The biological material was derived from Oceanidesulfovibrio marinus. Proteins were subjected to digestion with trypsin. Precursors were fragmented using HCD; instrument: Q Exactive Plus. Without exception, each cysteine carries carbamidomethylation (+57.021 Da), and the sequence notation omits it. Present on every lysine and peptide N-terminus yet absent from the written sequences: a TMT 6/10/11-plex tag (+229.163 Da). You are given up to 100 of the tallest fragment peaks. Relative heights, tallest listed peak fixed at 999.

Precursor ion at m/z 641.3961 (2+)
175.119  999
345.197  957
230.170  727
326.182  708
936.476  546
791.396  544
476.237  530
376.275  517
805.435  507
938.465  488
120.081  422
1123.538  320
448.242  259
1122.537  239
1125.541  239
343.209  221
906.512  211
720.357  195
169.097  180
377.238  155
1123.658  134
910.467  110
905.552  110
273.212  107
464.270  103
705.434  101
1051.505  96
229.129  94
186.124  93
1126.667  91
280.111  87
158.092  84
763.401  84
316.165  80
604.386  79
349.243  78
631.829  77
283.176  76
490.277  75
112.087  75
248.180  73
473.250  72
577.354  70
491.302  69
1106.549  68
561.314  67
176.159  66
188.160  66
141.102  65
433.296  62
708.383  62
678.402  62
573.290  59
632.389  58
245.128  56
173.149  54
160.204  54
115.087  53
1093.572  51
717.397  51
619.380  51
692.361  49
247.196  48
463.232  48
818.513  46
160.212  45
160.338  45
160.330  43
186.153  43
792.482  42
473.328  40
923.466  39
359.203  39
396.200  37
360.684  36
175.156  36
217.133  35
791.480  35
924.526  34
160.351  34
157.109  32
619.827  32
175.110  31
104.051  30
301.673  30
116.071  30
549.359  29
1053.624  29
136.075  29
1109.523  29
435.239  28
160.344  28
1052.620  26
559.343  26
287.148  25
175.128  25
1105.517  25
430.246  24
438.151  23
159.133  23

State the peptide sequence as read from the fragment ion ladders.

The precursor at m/z 641.3961, charge 2+, has a neutral mass of 1280.778 Da.

Stepping through the y ions from the C-terminus, beginning from water plus a proton (19.018):
y1 376.275: +357.257 = K(+229.16)
y2 491.302: +115.027 = D
y3 604.386: +113.084 = L/I
y4 705.434: +101.048 = T
y5 818.513: +113.079 = L/I
y6 905.552: +87.039 = S
Beyond the last y ion, up to the whole peptide (MH+): 376.23 = F with the terminal +229.16

Start at 1.007 (a proton) and follow the b series from the N-terminus:
b1 377.238: +376.231 = F with the terminal +229.16
b2 464.270: +87.032 = S
b3 577.354: +113.084 = L/I
b4 678.402: +101.048 = T
b5 791.480: +113.078 = L/I
b6 906.512: +115.032 = D
Remainder from the last b ion to MH+ minus water: 357.26 = K(+229.16)

Peptide: FSLTLDK | calculated mass: 1280.775 Da. The steps do not tell L from I, so the letters chosen there are not shown by the ladders.

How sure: very high, 99%
Identified fragments: [(120.081, "imm F"), (230.170, "intact tag"), (349.243, "a1"), (376.275, "y1"), (377.238, "b1"), (464.270, "b2"), (491.302, "y2"), (549.359, "a3"), (559.343, "b3-H2O"), (577.354, "b3"), (604.386, "y3"), (632.389, "precursor-H2O(2+)"), (678.402, "b4"), (705.434, "y4"), (791.480, "b5"), (818.513, "y5"), (905.552, "y6"), (906.512, "b6")]
Another precursor seems to contribute: DMPFAFPAR (2+, m/z 640.84): y1 175.119, y3 343.209, b2 476.237, y4 490.277, y5 561.314, b3 573.290, y6 708.383, b4 720.357, b5 791.396, y7 805.435, y8 936.476, b6 938.465, b8 1106.549